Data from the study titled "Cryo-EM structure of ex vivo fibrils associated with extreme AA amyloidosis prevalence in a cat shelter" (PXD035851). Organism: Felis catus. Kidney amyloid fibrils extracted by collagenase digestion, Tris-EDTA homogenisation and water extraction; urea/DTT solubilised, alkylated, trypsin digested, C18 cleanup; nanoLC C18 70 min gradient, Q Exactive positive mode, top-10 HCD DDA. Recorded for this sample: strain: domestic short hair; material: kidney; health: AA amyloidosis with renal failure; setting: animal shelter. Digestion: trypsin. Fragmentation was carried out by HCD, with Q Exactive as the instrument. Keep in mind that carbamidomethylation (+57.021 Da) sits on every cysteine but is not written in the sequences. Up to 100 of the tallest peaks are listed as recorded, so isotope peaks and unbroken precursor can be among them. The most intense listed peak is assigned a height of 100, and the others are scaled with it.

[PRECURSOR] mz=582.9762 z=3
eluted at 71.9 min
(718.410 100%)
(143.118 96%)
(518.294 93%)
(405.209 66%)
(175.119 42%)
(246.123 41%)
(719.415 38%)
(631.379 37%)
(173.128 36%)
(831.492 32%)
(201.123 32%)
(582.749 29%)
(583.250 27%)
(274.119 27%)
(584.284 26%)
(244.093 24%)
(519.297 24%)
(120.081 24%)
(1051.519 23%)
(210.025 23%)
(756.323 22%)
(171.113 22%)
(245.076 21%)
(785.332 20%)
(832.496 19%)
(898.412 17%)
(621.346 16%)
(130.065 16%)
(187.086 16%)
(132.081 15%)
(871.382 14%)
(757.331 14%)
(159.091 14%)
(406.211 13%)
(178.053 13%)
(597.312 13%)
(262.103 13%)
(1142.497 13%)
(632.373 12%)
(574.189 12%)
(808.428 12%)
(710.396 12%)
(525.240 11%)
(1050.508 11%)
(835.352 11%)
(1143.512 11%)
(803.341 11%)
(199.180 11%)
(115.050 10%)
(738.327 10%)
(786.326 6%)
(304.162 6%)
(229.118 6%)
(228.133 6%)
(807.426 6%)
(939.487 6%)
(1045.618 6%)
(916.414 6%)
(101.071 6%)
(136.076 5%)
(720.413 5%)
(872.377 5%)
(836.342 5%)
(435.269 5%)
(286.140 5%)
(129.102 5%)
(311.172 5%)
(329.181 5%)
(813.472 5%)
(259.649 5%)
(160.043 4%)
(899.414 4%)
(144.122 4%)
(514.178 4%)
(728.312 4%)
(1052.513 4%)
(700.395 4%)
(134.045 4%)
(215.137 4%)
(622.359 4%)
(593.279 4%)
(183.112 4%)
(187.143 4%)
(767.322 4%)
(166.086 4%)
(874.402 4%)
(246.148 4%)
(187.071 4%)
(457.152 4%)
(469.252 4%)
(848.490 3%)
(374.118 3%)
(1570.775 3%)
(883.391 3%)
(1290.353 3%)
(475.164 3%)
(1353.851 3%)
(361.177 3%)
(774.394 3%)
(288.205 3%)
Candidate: GIGTDEETLISILTER (confidence 99%)
Modifications: none
Chemical formula: C74H127N19O29
Calculated monoisotopic mass: 1745.9047 Da
Explained intensity: 54%
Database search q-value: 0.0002
Observed mass: 1745.907 Da
Residues whose order the peaks leave open: G1-I2, D5-E7
Peak annotations: 143.12 [a2], 144.12 [a2 isotope], 171.11 [b2], 173.13 [IS-CO internal], 175.12 [y1], 183.11 [IS-H2O internal], 187.14 [TL-CO internal], 201.12 [IS internal], 215.14 [TL internal], 228.13 [b3], 245.08 [DE internal], 259.65 [y4++], 304.16 [y2], 311.17 [b4-H2O], 329.18 [b4], 374.12 [DEE internal], 405.21 [y3], 406.21 [y3 isotope], 475.16 [TDEE internal], 518.29 [y4], 519.30 [y4 isotope], 631.38 [y5], 700.40 [y6-H2O], 718.41 [y6], 719.42 [y6 isotope], 720.41 [y6 2nd isotope], 785.33 [b8-H2O], 803.34 [b8], 813.47 [y7-H2O], 831.49 [y7], 832.50 [y7 isotope], 898.41 [b9-H2O], 899.41 [b9-H2O isotope], 916.41 [b9], 1045.62 [y9]